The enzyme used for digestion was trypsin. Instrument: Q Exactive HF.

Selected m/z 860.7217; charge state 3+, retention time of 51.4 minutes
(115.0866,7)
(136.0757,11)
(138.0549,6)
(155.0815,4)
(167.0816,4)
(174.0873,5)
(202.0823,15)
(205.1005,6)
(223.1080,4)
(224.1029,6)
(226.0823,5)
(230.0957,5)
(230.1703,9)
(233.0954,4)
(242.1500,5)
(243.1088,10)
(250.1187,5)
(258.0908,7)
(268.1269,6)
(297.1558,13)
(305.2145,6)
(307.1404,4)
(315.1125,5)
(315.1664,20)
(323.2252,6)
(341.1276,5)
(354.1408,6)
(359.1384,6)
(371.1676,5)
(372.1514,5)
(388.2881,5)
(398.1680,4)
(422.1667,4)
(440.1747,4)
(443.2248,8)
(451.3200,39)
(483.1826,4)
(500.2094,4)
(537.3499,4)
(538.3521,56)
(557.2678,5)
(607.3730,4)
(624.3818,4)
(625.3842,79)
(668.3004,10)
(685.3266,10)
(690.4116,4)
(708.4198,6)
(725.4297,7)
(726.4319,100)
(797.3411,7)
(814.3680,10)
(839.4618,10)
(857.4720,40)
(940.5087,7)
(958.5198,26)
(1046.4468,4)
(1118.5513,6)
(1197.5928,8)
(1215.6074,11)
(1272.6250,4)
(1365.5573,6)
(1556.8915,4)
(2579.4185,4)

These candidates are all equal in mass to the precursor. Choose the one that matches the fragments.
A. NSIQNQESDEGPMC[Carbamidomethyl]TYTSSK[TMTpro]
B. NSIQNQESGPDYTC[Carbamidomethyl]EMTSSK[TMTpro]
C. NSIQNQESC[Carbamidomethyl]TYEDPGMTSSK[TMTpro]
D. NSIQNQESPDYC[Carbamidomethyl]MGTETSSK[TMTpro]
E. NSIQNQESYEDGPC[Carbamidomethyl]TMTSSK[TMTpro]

Pick E, NSIQNQESYEDGPC[Carbamidomethyl]TMTSSK[TMTpro].

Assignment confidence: 99%
Fragment ions: 451.32: y1 +K[TMTpro], 538.35: y2 +S, 625.38: y3 +S, 726.43: y4 +T, 857.47: y5 +M, 958.52: y6 +T, 1118.55: y7 +C[Carbamidomethyl], 1215.61: y8 +P, 1272.63: y9 +G, 202.08: b2 +NS, 315.17: b3 +I, 443.22: b4 +Q, 557.27: b5 +N, 685.33: b6 +Q, 814.37: b7 +E, 1365.56: b12, 607.37: y3-H2O, 708.42: y4-H2O, 839.46: y5-H2O, 940.51: y6-H2O, 1197.59: y8-H2O, 297.16: b3-H2O, 668.30: b6-NH3, 797.34: b7-NH3, 1046.45: b9-H2O, 174.09: a2, 155.08: int(GP), 205.10: int(TM-CO), 230.10: int(PC[Carbamidomethyl]-CO), 233.10: int(TM), 242.15: int(IQ), 243.11: int(QN), 258.09: int(PC[Carbamidomethyl]), 315.11: int(GPC[Carbamidomethyl]), 341.13: int(PC[Carbamidomethyl]T-H2O), 354.14: int(NQE-H2O), 359.14: int(PC[Carbamidomethyl]T), 371.17: int(QNQ), 372.15: int(NQE), 500.21: int(QNQE), 136.08: Y immonium, 305.21: whole tag